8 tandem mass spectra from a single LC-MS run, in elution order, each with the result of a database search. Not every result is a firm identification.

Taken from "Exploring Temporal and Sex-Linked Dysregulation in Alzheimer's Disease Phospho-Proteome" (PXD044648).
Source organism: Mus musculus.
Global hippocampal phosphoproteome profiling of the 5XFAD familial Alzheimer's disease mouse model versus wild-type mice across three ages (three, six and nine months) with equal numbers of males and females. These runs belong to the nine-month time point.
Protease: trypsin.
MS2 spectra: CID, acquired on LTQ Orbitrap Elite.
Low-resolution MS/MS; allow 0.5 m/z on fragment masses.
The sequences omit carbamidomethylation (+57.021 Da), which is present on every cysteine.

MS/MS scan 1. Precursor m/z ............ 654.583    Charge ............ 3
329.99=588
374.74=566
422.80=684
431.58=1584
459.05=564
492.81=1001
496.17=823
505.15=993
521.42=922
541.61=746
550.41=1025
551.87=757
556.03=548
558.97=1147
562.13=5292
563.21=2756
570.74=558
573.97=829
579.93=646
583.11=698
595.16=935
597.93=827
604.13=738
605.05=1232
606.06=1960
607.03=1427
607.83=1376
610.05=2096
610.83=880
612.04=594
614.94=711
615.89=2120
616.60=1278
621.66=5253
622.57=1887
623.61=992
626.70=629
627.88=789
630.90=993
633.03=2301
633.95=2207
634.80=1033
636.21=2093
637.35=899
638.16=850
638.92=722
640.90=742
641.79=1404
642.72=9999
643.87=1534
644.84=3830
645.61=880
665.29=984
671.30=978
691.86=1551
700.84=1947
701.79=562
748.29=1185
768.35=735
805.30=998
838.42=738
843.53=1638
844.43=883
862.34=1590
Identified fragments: 505.15 [y4], 562.13 [y5], 748.29 [y7], 374.74 [y7++], 805.30 [y8], 862.34 [y9], 431.58 [y9++], 496.17 [y10++], 583.11 [y12++], 665.29 [b12++], 700.84 [b13++], 621.66 [prec-H3PO4+++]
Best match: EEENKS[Phospho]SSEGGDAGNDTR (toss-up); alternatively EEENKSS[Phospho]SEGGDAGNDTR (long shot); alternatively EEENKSSS[Phospho]EGGDAGNDTR (long shot)
The site of the modification is ambiguous.
Source protein: Hepatoma-derived growth factor-related protein 3 (Hdgfl3, Q9JMG7) | Species: Mus musculus

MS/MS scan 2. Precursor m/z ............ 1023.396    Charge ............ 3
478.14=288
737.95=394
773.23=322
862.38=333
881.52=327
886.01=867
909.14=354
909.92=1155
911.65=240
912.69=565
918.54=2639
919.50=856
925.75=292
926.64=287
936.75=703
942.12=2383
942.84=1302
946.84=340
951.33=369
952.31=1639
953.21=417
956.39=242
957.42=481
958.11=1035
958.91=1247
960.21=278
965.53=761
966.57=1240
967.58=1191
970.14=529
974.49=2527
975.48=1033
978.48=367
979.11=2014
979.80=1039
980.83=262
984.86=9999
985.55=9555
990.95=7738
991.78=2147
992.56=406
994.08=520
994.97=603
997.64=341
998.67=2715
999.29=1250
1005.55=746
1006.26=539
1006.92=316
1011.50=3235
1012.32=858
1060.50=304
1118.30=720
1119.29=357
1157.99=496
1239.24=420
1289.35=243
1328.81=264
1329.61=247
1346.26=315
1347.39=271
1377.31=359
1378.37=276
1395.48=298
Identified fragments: 478.14 [y4], 1118.30 [y10], 773.23 [y14++], 881.52 [y16++], 1157.99 [y20++], 942.12 [y25+++], 1011.50 [b9], 886.01 [y23+++ or y24-H3PO4+++], 918.54 [b16++ or y24+++], 990.95 [prec-H3PO4+++], 1012.32 [b9 iso1], 1119.29 [y10 iso1]
Best match: EDAPPEDKES[Phospho]ESEAKLDGETAS[Phospho]DSESR (long shot); alternatively EDAPPEDKESES[Phospho]EAKLDGETAS[Phospho]DSESR (long shot); alternatively EDAPPEDKES[Phospho]ESEAKLDGETASDS[Phospho]ESR (long shot); alternatively EDAPPEDKES[Phospho]ESEAKLDGETASDSES[Phospho]R (long shot)
The site of the modification is ambiguous.

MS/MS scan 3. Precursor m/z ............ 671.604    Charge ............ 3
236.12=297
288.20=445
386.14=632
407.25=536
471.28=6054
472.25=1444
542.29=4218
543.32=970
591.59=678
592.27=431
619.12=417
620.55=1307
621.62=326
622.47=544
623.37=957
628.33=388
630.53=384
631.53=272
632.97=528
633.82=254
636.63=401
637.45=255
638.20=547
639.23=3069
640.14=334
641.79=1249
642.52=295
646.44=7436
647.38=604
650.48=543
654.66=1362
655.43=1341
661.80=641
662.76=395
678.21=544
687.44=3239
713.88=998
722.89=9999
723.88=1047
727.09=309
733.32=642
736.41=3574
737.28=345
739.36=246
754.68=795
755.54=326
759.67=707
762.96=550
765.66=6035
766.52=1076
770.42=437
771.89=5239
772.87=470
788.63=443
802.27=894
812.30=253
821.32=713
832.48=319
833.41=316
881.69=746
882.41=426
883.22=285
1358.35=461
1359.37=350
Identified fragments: 471.28 [y4], 236.12 [y4++], 542.29 [y5], 770.42 [y7], 832.48 [b7], 622.47 [b10++], 1358.35 [b11], 736.41 [b12++], 771.89 [b13++], 802.27 [y14-H2O++], 407.25 [b4-H3PO4], 687.44 [b12-H3PO4++], 722.89 [b13-H3PO4++], 639.23 [prec-H3PO4+++], 472.25 [y4 iso1], 543.32 [y5 iso1], 1359.37 [b11 iso1]
Best match: HS[Phospho]SLPTES[Phospho]DEDIAPAQR (toss-up); alternatively HSS[Phospho]LPTES[Phospho]DEDIAPAQR (long shot); alternatively HSSLPT[Phospho]ES[Phospho]DEDIAPAQR (long shot)
The site of the modification is ambiguous.

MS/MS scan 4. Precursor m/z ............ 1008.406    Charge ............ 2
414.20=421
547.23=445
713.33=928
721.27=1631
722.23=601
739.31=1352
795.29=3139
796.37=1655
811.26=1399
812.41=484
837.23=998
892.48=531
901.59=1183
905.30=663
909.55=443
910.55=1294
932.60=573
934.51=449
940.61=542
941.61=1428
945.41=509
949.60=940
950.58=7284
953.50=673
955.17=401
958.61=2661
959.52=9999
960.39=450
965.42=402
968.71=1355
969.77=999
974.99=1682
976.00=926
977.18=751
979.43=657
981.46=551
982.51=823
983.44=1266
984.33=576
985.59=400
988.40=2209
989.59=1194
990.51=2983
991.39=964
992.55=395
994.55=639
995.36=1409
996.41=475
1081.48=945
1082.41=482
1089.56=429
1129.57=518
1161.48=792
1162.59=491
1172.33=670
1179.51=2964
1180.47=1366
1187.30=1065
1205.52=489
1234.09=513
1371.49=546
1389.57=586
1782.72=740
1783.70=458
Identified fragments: 547.23 [y5], 811.26 [y7], 995.36 [y9], 1179.51 [y11], 1389.57 [y13], 837.23 [b8], 1205.52 [b12], 1782.72 [b17], 713.33 [y7-H3PO4], 1081.48 [y11-H3PO4], 1161.48 [y11-H2O], 739.31 [b8-H3PO4], 1187.30 [b12-H2O], 959.52 [prec-H3PO4++], 812.41 [y7 iso1], 996.41 [y9 iso1], 1162.59 [y11-H2O iso1], 1180.47 [y11 iso1], 1783.70 [b17 iso1]
Best match: MGPSSS[Phospho]PIPSPSPS[Phospho]PTDSK (likely); alternatively MGPS[Phospho]SSPIPSPSPS[Phospho]PTDSK (long shot)
The site of the modification is ambiguous.

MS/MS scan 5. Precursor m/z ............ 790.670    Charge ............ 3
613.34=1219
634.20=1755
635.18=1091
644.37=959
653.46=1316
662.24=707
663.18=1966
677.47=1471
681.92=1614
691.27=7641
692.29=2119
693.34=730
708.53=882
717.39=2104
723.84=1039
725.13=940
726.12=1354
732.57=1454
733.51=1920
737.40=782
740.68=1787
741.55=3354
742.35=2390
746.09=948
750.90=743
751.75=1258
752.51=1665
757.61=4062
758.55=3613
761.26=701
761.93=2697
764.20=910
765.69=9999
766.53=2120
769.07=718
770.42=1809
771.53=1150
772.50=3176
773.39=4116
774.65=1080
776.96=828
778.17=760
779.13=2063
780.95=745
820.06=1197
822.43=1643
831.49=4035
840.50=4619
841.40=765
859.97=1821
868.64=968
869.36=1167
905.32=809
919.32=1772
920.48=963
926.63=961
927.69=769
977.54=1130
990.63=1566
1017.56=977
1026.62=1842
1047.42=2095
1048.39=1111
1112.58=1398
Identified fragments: 634.20 [y6], 691.27 [y7], 919.32 [y9], 1047.42 [y11], 662.24 [b11++], 840.50 [b15++], 926.63 [b17++], 1026.62 [b19++], 1112.58 [b21++], 613.34 [b11-H3PO4++], 677.47 [b13-H3PO4++], 831.49 [b15-H2O++], 820.06 [b16-H3PO4++], 977.54 [b19-H3PO4++], 757.61 [prec-H3PO4+++], 692.29 [y7 iso1], 920.48 [y9 iso1], 1048.39 [y11 iso1]
Best match: RDSLTS[Phospho]PEDELGAEVGDEAGDK (toss-up); alternatively RDS[Phospho]LTSPEDELGAEVGDEAGDK (long shot); alternatively RDSLT[Phospho]SPEDELGAEVGDEAGDK (long shot)
The site of the modification is ambiguous.
Source protein: Protein FAM171A2 (Fam171a2, A2A699) | Species: Mus musculus

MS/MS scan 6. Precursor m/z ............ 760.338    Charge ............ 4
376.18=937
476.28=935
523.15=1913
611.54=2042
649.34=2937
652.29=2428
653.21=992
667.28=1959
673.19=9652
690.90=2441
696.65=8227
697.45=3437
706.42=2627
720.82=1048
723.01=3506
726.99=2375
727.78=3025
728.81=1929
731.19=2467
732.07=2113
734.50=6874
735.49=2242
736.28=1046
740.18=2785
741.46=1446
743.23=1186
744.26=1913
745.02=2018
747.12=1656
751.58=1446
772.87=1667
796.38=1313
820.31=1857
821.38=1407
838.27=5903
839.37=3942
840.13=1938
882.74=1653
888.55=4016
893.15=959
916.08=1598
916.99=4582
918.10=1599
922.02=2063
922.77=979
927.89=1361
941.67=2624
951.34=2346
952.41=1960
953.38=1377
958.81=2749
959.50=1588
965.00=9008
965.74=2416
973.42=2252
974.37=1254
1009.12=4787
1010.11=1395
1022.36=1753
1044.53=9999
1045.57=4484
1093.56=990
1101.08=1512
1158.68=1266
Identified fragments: 376.18 [y3], 523.15 [y4], 652.29 [y5], 723.01 [y6], 838.27 [y7], 951.34 [y8], 1022.36 [y9], 1093.56 [y10], 916.99 [b17++], 973.42 [b18++], 1009.12 [b19++], 673.19 [b19+++], 1044.53 [b20++], 696.65 [b20+++], 1101.08 [b21++], 734.50 [b21+++], 1158.68 [b22++], 888.55 [b25+++], 820.31 [y7-H2O], 653.21 [y5 iso1], 839.37 [y7 iso1]
Best match: KSEPSS[Phospho]PDHGSSAIEQDLAALDAEM[Oxidation]TQK (toss-up); alternatively KSEPS[Phospho]SPDHGSSAIEQDLAALDAEM[Oxidation]TQK (long shot); alternatively KS[Phospho]EPSSPDHGSSAIEQDLAALDAEM[Oxidation]TQK (long shot)
The site of the modification is ambiguous.

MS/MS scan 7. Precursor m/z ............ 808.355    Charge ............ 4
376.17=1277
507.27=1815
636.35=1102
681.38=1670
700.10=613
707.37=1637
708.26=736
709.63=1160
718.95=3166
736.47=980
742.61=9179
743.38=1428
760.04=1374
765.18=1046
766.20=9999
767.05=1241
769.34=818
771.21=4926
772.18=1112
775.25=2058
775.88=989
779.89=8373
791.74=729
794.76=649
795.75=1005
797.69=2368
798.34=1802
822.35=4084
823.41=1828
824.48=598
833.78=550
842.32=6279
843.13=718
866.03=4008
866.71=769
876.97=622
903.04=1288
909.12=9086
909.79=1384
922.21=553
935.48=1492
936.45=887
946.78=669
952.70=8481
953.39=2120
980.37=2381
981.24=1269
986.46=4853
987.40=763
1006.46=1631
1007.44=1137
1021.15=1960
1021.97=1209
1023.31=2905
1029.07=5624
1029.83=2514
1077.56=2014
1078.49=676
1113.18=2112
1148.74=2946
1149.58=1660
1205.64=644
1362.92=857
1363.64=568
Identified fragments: 376.17 [y3], 507.27 [y4], 636.35 [y5], 707.37 [y6], 822.35 [y7], 935.48 [y8], 1006.46 [y9], 1021.15 [b18++], 718.95 [b19+++], 1113.18 [b20++], 1148.74 [b21++], 766.20 [b21+++], 842.32 [b23+++], 866.03 [b24+++], 1362.92 [b25++], 952.70 [b26+++], 769.34 [b14-H2O++], 742.61 [b20+++ or b13++], 1077.56 [y10 or b19++], 708.26 [y6 iso1], 936.45 [y8 iso1], 1007.44 [y9 iso1]
Best match: KKSEPSS[Phospho]PDHGSS[Phospho]AIEQDLAALDAEMTQK (long shot); alternatively KKSEPSS[Phospho]PDHGS[Phospho]SAIEQDLAALDAEMTQK (long shot); alternatively KKSEPS[Phospho]S[Phospho]PDHGSSAIEQDLAALDAEMTQK (long shot); alternatively KKS[Phospho]EPSS[Phospho]PDHGSSAIEQDLAALDAEMTQK (long shot)
The site of the modification is ambiguous.

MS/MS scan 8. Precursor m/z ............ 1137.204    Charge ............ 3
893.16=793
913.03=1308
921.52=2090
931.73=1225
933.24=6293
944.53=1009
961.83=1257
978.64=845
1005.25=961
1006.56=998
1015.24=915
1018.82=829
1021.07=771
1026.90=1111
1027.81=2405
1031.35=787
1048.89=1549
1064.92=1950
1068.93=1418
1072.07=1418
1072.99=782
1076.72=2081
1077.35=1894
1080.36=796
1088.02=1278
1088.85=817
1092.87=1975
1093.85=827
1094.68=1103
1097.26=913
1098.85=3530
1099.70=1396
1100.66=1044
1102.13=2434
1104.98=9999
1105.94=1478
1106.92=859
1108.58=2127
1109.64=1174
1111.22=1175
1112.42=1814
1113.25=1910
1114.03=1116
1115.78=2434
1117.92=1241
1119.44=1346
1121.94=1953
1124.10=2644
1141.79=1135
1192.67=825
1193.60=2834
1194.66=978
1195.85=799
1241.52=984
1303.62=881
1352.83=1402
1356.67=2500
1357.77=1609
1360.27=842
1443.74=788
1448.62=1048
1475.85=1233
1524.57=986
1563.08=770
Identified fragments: 1193.60 [y10], 1356.67 [y11], 933.24 [y16++], 1005.25 [y18++], 1352.83 [y25++], 978.64 [b20-H3PO4++], 1108.58 [b22-H3PO4++], 1194.66 [y10 iso1], 1357.77 [y11 iso1]
Best match: LQSTEFS[Phospho]PSGSEAGSPGLQIYPYEMLVVTNK (toss-up); alternatively LQSTEFSPSGSEAGS[Phospho]PGLQIYPYEMLVVTNK (long shot); alternatively LQSTEFSPS[Phospho]GSEAGSPGLQIYPYEMLVVTNK (long shot); alternatively LQS[Phospho]TEFSPSGSEAGSPGLQIYPYEMLVVTNK (long shot)
The site of the modification is ambiguous.
Source protein: Isoform 2 of Dematin (Dmtn, Q9WV69-2) | Species: Mus musculus